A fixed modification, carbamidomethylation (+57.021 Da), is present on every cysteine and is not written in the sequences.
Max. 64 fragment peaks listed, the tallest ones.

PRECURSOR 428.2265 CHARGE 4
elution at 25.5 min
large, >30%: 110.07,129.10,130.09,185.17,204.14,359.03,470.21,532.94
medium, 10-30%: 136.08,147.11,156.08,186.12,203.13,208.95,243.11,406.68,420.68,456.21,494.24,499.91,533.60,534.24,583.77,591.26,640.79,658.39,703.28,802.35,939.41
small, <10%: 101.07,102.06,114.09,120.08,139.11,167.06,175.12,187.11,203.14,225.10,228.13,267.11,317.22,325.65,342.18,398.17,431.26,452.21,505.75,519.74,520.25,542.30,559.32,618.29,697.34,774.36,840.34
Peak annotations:
* 147.11 = y1
* 204.14 = y2
* 317.22 = y3
* 431.26 = y4
* 559.32 = y5
* 658.39 = y6
* 499.91 = y12+++
* 532.94 = y13+++
* 697.34 = b11++
* 129.10 = y1-H2O
* 130.09 = y1-NH3
* 186.12 = y2-H2O
* 187.11 = y2-NH3
* 542.30 = y5-NH3
* 185.17 = a2
* 342.18 = int VQN
* 494.24 = int EHVQ
* 101.07 = imm(Q)
* 102.06 = imm(E)
* 110.07 = imm(H)
Proposed sequence: IVQRECEHVQNLGK, 0.99
Chemical formula: C71H120N24O23S; Calculated mass: 1708.8679 Da; Precursor error: +5.3 ppm; Matched intensity: 48%; Cleavages seen: 8 of 13; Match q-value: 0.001; Source protein: Afamin (AFM, F7B3I5); Protein positions: 411-424; Order not shown by the fragments: Q3-H8

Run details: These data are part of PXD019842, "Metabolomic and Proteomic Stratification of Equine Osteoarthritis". In terms of species, the sample is from Equus caballus. Sample conditions: material: synovial fluid; extract: ProteoMiner depleted. enzyme=trypsin. Spectra from Q Exactive.